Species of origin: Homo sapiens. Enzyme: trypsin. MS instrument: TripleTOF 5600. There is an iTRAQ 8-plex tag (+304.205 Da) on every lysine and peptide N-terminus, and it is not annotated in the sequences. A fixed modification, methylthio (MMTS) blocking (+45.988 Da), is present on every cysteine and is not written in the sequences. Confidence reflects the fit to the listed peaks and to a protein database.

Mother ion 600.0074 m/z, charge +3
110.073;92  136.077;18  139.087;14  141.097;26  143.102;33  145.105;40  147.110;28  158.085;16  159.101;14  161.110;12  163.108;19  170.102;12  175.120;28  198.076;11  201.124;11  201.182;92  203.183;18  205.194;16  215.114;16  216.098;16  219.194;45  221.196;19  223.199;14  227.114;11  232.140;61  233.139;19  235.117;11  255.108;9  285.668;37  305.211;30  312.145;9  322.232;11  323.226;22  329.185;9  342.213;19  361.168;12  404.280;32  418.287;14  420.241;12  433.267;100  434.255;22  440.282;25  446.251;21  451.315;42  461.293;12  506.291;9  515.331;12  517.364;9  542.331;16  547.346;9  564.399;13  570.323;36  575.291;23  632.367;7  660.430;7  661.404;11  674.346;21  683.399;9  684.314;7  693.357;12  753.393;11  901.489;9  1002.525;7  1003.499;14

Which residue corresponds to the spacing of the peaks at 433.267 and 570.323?
Gap of 137.056 observed, consistent with residue mass 137.059 for histidine (H).

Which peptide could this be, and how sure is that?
{"QHLLTNLVEVDGR": 0.99}

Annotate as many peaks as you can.
110.07: H immonium; 175.12: y1; 215.11: y2-17; 232.14: y2; 285.67: b2^2+; 305.21: whole tag; 342.21: b3^2+; 433.27: b1; 506.29: b6^2+; 542.33: a2; 570.32: b2; 674.35: y6; 901.49: y8; 1002.53: y9

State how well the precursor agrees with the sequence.
The error is -2.7 ppm relative to the theoretical m/z of 600.0090.

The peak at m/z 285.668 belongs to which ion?
Ion: b2^2+. m/z: 285.668. Corresponds to the first 2 residues (QH), charge 2+.

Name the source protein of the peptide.
sn-1-specific diacylglycerol lipase ABHD11 (ABHD11, Q8NFV4), residues 208 to 220.

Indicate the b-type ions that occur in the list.
b1, b2, b3 and b6.